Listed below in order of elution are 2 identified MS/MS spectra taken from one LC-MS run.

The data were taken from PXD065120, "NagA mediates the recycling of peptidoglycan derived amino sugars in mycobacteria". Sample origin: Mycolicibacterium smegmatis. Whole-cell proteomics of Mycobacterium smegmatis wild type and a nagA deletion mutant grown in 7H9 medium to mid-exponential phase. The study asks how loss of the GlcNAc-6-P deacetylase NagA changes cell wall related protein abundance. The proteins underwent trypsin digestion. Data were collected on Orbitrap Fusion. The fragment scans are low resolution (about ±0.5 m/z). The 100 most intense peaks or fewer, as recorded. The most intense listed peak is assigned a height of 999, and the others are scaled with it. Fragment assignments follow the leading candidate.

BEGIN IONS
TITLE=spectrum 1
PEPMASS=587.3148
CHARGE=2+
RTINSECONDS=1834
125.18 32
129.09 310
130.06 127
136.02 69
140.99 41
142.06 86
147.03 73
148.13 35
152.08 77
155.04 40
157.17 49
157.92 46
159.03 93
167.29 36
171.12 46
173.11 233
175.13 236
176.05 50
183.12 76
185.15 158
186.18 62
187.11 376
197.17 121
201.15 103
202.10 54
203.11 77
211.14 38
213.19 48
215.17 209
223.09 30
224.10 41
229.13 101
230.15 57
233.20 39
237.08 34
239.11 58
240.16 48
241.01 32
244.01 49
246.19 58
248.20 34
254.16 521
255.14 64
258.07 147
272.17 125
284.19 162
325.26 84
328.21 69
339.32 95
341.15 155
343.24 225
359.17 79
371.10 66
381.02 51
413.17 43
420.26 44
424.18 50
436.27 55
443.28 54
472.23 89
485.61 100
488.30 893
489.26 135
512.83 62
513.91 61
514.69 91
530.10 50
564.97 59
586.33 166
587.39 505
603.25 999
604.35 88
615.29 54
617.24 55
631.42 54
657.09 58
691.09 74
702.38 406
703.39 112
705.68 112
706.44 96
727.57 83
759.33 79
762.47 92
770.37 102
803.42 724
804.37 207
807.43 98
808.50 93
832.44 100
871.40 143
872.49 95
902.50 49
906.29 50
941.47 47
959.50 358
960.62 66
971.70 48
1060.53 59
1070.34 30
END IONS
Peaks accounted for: [(603.25, "y7"), (488.30, "y6"), (803.42, "y9"), (254.16, "b3-H2O"), (702.38, "y8"), (187.11, "a2"), (959.50, "y11"), (175.13, "y1"), (343.24, "a4"), (215.17, "b2"), (804.37, "y9 isotope"), (489.26, "y6 isotope"), (272.17, "b3"), (197.17, "b2-H2O"), (703.39, "y8 isotope"), (229.13, "y2-NH3"), (472.23, "b5"), (604.35, "y7 isotope"), (960.62, "y11 isotope"), (1060.53, "y12"), (246.19, "y2"), (902.50, "y10"), (157.17, "y1-H2O"), (941.47, "y11-H2O")]
Putative IDs:
1) LTGVTVN(deam)GGGAAR (high)
Error: +0.1 ppm; Backbone bonds with an ion: 9 of 12

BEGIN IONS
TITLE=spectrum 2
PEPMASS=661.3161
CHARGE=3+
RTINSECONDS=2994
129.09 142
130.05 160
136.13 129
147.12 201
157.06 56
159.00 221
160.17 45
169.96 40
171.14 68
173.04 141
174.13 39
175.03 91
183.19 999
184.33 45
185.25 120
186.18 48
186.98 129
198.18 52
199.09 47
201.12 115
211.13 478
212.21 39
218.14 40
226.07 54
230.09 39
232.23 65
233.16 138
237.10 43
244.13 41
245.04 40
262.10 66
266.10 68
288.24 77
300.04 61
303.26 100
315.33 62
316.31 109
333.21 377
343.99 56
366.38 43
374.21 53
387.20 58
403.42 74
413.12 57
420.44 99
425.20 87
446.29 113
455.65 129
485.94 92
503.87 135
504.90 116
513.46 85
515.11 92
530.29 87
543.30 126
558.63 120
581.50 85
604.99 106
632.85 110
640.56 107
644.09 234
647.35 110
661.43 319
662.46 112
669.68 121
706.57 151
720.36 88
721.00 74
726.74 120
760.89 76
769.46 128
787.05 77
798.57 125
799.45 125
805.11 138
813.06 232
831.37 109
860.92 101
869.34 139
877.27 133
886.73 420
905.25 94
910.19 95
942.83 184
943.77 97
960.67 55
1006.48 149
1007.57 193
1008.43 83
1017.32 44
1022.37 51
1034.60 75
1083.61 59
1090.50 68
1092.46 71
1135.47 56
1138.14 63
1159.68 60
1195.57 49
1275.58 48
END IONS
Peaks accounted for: [(183.19, "a2"), (211.13, "b2"), (886.73, "y16++"), (333.21, "y2"), (813.06, "y15++"), (159.00, "imm(W)"), (147.12, "y1"), (942.83, "y17++"), (130.05, "y1-NH3"), (1006.48, "y8"), (129.09, "y1-H2O"), (869.34, "y7"), (503.87, "y8++"), (669.68, "y12++"), (726.74, "y13++"), (446.29, "y3"), (530.29, "b5"), (387.20, "a4")]
Putative IDs:
1) PLFGDNGSGMHAHQSLWK (very high)
Error: +0.0 ppm; Backbone bonds with an ion: 10 of 17